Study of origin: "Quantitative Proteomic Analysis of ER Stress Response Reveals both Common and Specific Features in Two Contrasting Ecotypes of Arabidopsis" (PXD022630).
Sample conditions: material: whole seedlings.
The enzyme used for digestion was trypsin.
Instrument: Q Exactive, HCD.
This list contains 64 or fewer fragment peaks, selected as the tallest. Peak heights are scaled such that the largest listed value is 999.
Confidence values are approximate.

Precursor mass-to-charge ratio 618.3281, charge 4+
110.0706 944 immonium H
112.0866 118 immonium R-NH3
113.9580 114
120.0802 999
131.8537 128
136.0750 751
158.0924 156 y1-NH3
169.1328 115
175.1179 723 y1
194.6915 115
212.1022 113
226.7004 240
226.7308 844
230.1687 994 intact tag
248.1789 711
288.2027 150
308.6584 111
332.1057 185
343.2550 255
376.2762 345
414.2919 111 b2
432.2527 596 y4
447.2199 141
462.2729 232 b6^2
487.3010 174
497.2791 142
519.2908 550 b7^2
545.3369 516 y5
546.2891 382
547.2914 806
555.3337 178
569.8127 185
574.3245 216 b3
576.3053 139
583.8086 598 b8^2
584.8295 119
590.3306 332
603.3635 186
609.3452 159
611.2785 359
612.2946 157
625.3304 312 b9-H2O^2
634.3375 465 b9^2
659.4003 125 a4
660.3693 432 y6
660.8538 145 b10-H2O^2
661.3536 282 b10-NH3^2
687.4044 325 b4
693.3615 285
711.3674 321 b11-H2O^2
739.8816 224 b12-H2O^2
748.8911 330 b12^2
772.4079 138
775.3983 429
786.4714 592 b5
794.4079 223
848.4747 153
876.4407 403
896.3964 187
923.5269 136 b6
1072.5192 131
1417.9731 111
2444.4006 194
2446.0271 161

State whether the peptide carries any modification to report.
Yes, a TMT 6/10/11-plex tag on the N-terminus and carbamidomethylation on C3.

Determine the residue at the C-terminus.
Arginine, i.e. R.

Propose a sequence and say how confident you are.
(+229.16)-AIC(+57.02)IVHNETATGVTNDISAVR
Chance of being right: 0.98
Alternatives: none

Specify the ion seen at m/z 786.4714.
The peak at m/z 786.4714 belongs to b5, i.e. the first 5 residues (AICIV), charge 1+.